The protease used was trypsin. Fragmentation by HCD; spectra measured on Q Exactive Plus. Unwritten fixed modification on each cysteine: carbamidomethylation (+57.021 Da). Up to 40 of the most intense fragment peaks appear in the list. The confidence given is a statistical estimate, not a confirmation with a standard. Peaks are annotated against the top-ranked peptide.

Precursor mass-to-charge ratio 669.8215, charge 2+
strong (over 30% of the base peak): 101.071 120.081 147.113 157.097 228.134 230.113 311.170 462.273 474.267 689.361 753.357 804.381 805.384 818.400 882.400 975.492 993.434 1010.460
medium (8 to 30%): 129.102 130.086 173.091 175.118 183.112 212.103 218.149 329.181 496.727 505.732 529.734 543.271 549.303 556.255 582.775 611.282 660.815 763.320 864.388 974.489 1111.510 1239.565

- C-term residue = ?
  K (lysine).

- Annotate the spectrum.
  147.113 (y_1), 218.149 (y_2), 462.273 (y_4), 549.303 (y_5), 753.357 (y_7), 882.400 (y_8), 1010.460 (y_9), 505.732 (y_9(2+)), 1111.510 (y_10), 556.255 (y_10(2+)), 1239.565 (y_12), 157.097 (b_2), 228.134 (b_3), 329.181 (b_4), 130.086 (y_1-NH3), 689.361 (y_7-CH4SO), 818.400 (y_8-CH4SO), 864.388 (y_8-H2O), 993.434 (y_9-NH3), 496.727 (y_9-H2O(2+)), 582.775 (y_11-H2O(2+)), 611.282 (y_12-H2O(2+)), 311.170 (b_4-H2O), 129.102 (a_2), 660.815 (precursor-H2O(2+)), 173.091 (internal-AT), 212.103 (internal-TQ-H2O), 230.113 (internal-TQ), 101.071 (imm Q), 120.081 (imm F)

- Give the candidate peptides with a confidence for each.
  {"VGATQEGM[+15.9949]SPFAK": 0.99}

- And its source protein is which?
  Protein phosphatase (AXG93_4225s1020, A0A176WRR0), residues 440 to 452.

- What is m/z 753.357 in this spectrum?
  m/z: 753.357 | Ion: y_7 | Description: the last 7 residues (GMSPFAK), charge 1+

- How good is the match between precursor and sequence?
  m/z (calc) = 669.8216; error = -0.1 ppm.

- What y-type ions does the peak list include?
  y1, y2, y4, y5, y7, y8, y9, y10 and y12.